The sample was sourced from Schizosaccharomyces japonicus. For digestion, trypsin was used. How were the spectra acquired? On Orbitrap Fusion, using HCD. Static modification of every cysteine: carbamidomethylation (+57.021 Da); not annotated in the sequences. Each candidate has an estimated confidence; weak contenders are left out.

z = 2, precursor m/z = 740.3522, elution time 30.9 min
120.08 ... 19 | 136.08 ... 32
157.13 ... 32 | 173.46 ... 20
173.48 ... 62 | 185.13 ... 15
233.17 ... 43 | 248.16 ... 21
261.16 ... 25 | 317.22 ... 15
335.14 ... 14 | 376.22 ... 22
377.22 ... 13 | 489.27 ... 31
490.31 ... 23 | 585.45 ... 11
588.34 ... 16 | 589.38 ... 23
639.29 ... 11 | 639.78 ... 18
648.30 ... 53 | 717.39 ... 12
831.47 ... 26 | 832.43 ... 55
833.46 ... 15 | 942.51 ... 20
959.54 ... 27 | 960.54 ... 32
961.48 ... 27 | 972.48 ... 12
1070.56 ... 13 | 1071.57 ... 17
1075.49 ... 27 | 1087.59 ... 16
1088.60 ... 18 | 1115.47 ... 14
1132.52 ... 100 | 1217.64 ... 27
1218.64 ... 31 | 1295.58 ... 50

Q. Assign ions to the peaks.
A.
y3	317.22
y5	489.27
y6	588.34
y7	717.39
y10	1075.49
y11	1132.52
y12	1295.58
b2	185.13
b6	648.30
y11-NH3	1115.47
y12-H2O^2+	639.29
y12-NH3^2+	639.78
a2	157.13
YGN internal	335.14
imm Y	136.08

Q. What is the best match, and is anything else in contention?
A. AIYGNEDEVGDGIK - very high

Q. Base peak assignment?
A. m/z 1132.52 is assigned as y11, that is, the last 11 residues (GNEDEVGDGIK), charge 1+.

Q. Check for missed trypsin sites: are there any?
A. None present.

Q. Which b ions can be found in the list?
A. b2 and b6.